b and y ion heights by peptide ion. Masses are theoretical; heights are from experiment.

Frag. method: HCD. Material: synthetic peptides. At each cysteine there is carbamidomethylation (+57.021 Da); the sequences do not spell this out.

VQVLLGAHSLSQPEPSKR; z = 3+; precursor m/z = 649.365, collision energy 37
175.1190|370 <y1>
228.1343|999 <b2>
327.2027|220 <b3>
357.2007|100 <y6 2+>
487.2987|599 <y4>
633.3335|280 <y11 2+>
668.8521|100 <y12 2+>
697.3628|200 <y13 2+>
713.3940|839 <y6>
753.9048|260 <y14 2+>
810.4468|190 <y15 2+>
841.4526|90 <y7>
859.9810|200 <y16 2+>
928.4847|350 <y8>
1041.5687|240 <y9>
1128.6007|360 <y10>
1265.6597|120 <y11>
1393.7183|60 <y13>

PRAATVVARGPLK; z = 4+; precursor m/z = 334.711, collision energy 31
127.5842|50 <b2 2+>
147.1128|539 <y1>
163.1028|120 <b3 2+>
198.6213|150 <b4 2+>
249.1452|90 <b5 2+>
254.1611|599 <b2>
260.1969|50 <y2>
285.6897|20 <y5 2+>
321.2083|450 <y6 2+>
325.1983|300 <b3>
357.2496|40 <y3>
370.7425|999 <y7 2+>
396.2354|719 <b4>
397.2437|120 <b12 3+>
413.5946|20 <y12 3+>
414.2711|100 <y4>
420.2767|230 <y8 2+>
461.7827|120 <b9 2+>
470.8005|50 <y9 2+>
490.2934|390 <b10 2+>
497.2831|839 <b5>
538.8198|20 <b11 2+>
570.3722|80 <y5>
596.3515|200 <b6>
641.4093|460 <y6>
740.4777|320 <y7>
839.5461|30 <y8>

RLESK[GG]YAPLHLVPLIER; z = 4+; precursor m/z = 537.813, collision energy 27
175.1190|60 <y1>
270.1924|20 <b2>
304.1616|30 <y2>
314.1949|360 <y5 2+>
363.7291|20 <y6 2+>
364.7061|90 <b5 2+>
399.2350|120 <b3>
417.2456|120 <y3>
437.2386|170 <b10 3+>
446.2378|70 <b6 2+>
474.9333|150 <b11 3+>
481.7563|110 <b7 2+>
486.2671|60 <b4>
488.8005|110 <y8 2+>
507.9561|60 <b12 3+>
530.3297|70 <y4>
540.3070|10 <b13 3+>
545.3426|20 <y9 2+>
584.0052|20 <y14 3+>
586.8248|50 <b9 2+>
593.8690|420 <y10 2+>
627.3824|999 <y5>
629.3875|410 <y11 2+>
655.3542|250 <b10 2+>
710.9192|400 <y12 2+>
711.8962|330 <b11 2+>
726.4509|130 <y6>
728.4050|80 <b5>
761.4304|180 <b12 2+>
839.5349|80 <y7>
866.4988|20 <b14 2+>
891.4683|20 <b6>
962.5054|20 <b7>
976.5938|30 <y8>